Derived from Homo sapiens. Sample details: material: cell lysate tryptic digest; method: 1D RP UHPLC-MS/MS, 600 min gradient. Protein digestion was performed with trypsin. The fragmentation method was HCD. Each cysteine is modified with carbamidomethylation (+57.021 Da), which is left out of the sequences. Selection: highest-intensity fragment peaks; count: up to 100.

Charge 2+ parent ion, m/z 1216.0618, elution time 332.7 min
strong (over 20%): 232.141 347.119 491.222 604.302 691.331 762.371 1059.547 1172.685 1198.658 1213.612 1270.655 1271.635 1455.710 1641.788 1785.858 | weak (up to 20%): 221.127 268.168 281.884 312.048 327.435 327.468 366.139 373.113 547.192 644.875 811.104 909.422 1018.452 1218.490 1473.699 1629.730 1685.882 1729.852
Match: WCAEVGSWGQGPGPSIASLGSDGR, probability 99%
Formula: C104H155N31O35S; Theoretical neutral mass: 2430.1023 Da; Error: +2.8 ppm; Share of listed intensity explained: 64%; Species: Homo sapiens
Explained peaks: 1270.655 [y14], 1455.710 [y16], 1785.858 [y19], 762.371 [y8], 491.222 [y5], 691.331 [y7], 1213.612 [y13], 1059.547 [y11], 604.302 [y6], 1641.788 [y17], 347.119 [b2], 232.141 [y2], 1218.490 [b11], 547.192 [b4]